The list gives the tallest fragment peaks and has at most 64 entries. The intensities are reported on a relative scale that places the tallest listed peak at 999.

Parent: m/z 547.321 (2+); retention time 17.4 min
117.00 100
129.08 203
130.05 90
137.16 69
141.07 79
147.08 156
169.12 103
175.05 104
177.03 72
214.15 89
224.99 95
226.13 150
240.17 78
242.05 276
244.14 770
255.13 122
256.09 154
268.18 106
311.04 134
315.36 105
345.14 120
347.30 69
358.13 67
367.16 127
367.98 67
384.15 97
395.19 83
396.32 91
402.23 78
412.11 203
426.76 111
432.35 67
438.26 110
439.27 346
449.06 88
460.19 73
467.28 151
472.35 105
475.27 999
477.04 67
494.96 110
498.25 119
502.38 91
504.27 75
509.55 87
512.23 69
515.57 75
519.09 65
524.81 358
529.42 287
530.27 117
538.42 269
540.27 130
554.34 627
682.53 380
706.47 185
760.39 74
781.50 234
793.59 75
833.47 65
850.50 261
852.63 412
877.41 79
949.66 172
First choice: [+57.0215]-SPAVKPAAAPK (prob. 70%)
Neutral mass: 1092.627 Da
What each peak is:
| m/z | ion |
|---|---|
| 117.00 | a1 |
| 129.08 | y1-H2O |
| 147.08 | y1 |
| 214.15 | a2 |
| 226.13 | y2-H2O |
| 242.05 | b2 |
| 244.14 | y2 |
| 315.36 | y3 |
| 384.15 | a4 |
| 412.11 | b4 |
| 426.76 | y9++ |
| 475.27 | y10++ |
| 512.23 | a5 |
| 538.42 | prec-H2O++ |
| 540.27 | b5 |
| 554.34 | y6 |
| 682.53 | y7 |
| 781.50 | y8 |
| 833.47 | b9-NH3 |
| 850.50 | b9 |
| 852.63 | y9 |
| 949.66 | y10 |

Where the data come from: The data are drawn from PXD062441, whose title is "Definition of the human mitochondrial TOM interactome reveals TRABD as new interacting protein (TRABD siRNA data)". Sample from Homo sapiens. Sample details: strain: HEK293 Flp-In T-REx; material: whole cell lysate; medium: SILAC DMEM high glucose with 10% dialyzed FBS; time: 72 h after siRNA transfection; silac mix: TRABD siRNA versus non-targeting siRNA. Digest: trypsin. The fragmentation method was HCD, and the measurements were made on Orbitrap Ascend. Low-resolution MS/MS; allow 0.5 m/z on fragment masses.